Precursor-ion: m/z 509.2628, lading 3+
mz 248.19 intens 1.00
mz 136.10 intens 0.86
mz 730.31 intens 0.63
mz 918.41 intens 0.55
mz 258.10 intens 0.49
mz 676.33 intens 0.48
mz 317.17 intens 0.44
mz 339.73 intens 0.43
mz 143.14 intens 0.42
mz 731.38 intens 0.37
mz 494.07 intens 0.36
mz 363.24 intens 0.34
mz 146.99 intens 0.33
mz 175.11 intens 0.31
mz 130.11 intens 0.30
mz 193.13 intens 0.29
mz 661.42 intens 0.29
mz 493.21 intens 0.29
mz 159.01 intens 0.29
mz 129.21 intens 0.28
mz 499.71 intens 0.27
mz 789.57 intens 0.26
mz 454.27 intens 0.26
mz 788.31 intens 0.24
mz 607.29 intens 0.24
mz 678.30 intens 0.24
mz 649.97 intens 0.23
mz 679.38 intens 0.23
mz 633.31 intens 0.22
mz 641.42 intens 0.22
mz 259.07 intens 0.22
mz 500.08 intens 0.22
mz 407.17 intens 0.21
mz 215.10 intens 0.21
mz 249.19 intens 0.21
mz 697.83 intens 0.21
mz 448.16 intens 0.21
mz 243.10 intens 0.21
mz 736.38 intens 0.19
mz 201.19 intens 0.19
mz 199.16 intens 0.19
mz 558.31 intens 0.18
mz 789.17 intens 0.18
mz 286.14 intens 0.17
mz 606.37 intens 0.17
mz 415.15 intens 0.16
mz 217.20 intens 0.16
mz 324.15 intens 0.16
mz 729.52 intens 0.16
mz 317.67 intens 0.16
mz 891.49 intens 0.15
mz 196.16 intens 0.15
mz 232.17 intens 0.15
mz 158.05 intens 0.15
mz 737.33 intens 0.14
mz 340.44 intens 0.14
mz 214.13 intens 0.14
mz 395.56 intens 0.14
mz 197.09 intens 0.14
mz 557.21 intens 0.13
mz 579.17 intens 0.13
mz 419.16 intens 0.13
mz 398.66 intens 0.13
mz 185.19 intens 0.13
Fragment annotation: [(146.99, "y1"), (730.31, "y5"), (415.15, "y6++"), (201.19, "b2"), (258.10, "b3"), (398.66, "b8++"), (243.10, "b5++ or y2-NH3"), (136.10, "Imm-Y"), (731.38, "y5 isotope")]
Putative peptide: Q[Deamidated]AGKVPDVFYC[Carbamidomethyl]LK
Match probability: 50%
Also possible: none found
Measured neutral mass: 1524.767 Da

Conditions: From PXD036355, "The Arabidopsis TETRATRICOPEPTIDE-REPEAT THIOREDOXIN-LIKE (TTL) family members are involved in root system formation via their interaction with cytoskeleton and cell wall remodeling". The sample under study is from Arabidopsis thaliana. The study examines how TTL3 and related TTL family members in Arabidopsis control lateral root formation, brassinosteroid response and cell wall properties. For proteomics, TTL3-GFP complexes were immunoprecipitated from seedlings and compared with free GFP controls to identify interacting proteins. Conditions of this sample: material: seedlings (2-week-old); extract: anti-GFP immunoprecipitate. Enzymatic digestion was performed using trypsin. Measurements were performed with Orbitrap Fusion as the instrument. Fragment m/z values are accurate only to about 0.5.